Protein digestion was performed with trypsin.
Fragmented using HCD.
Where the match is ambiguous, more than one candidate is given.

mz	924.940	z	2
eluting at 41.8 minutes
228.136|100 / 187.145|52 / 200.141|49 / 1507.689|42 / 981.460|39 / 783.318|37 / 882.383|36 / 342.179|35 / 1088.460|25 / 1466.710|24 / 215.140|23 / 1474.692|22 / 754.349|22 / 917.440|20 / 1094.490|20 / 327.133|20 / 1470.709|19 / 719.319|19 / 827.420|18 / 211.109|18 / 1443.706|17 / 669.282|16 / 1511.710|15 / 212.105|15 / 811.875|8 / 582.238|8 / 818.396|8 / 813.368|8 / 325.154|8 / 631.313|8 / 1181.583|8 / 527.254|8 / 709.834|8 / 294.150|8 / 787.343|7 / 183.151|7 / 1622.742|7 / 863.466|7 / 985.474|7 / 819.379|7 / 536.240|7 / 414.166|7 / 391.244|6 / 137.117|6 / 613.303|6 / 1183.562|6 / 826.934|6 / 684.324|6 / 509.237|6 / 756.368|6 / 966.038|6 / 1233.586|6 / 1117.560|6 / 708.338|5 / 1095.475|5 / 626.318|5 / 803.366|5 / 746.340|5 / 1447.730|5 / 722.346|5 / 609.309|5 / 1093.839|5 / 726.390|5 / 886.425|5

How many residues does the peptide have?
Number of residues: 16.

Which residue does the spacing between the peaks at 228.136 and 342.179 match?
Gap: 114.043 | Match: asparagine (N) | Residue mass: 114.043

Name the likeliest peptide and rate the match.
NLNPNDSIVVNSC[Carbamidomethyl]QM[Oxidation]K
Match probability: 0.99

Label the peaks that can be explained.
294.150	y2
582.238	y4
669.282	y5
783.318	y6
882.383	y7
981.460	y8
1181.583	y10
1507.689	y13
754.349	y13^2+
228.136	b2
342.179	b3
719.319	y6-CH4SO
1443.706	y13-CH4SO
211.109	b2-NH3
325.154	b3-NH3
536.240	b5-NH3
200.141	a2
212.105	NP internal
327.133	PND internal
414.166	PNDS internal
626.318	PNDSIV internal